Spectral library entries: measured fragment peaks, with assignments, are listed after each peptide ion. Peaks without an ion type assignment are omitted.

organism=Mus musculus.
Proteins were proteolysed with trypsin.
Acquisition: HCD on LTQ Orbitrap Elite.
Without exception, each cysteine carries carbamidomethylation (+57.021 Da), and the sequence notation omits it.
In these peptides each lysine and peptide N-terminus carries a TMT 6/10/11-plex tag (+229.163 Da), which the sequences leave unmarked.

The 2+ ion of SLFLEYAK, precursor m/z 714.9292
230.170 | 100 <whole tag>; 376.277 | 33 <y1>; 136.076 | 31 <imm Y>;
577.351 | 18 <b3>; 430.287 | 18 <b2>; 819.484 | 14 <b5>;
317.202 | 14 <b1>; 120.080 | 10 <imm F>; 447.313 | 9 <y2>;
610.373 | 8 <y3>; 402.292 | 8 <a2>; 690.435 | 8 <b4>;
982.547 | 7 <b6>; 852.504 | 7 <y5>; 739.430 | 6 <y4>;
289.204 | 5 <a1>
P(correct): 0.99